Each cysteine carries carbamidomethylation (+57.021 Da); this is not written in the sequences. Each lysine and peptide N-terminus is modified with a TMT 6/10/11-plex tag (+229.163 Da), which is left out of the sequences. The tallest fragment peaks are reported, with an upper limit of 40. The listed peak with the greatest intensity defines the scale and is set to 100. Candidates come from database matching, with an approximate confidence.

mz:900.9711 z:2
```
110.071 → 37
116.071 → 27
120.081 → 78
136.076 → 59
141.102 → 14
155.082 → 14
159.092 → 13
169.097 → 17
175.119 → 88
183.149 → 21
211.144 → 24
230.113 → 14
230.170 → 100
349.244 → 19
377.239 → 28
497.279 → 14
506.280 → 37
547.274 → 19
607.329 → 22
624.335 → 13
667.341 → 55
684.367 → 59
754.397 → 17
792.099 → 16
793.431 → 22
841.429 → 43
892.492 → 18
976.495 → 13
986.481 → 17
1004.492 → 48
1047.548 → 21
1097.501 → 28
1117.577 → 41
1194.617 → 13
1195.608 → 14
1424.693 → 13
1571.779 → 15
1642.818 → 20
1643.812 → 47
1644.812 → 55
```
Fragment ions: 175.119 y1 +R, 684.367 y6, 1047.548 y9 +SYL, 1194.617 y10 +F, 1424.693 y12 +ET, 377.239 b1 +F, 506.280 b2 +E, 607.329 b3 +T, 754.397 b4 +F, 841.429 b5 +S, 1004.492 b6 +Y, 1117.577 b7 +L, 667.341 y6-NH3, 986.481 b6-H2O, 349.244 a1, 976.495 a6, 183.149 LP-CO internal, 211.144 LP internal, 120.081 imm(F), 136.076 imm(Y), 230.170 intact tag, 1195.608 y10 isotope
Leading candidate: FETFSYLPPLSDR
Probability: 0.99
Precursor error: -1.1 ppm
Bond coverage: 8 of 12
Organism: Synechococcus elongatus
Residues whose order the peaks leave open: P8-D12

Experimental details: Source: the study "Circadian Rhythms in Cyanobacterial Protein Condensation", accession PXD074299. The origin of the sample is Synechococcus elongatus PCC 7942 = FACHB-805. Experimental condition: strain: PCC 7942; time: dawn; extract: insoluble pellet fraction. Proteolysis was carried out with trypsin. Which instrument and fragmentation? Orbitrap Fusion Lumos and HCD.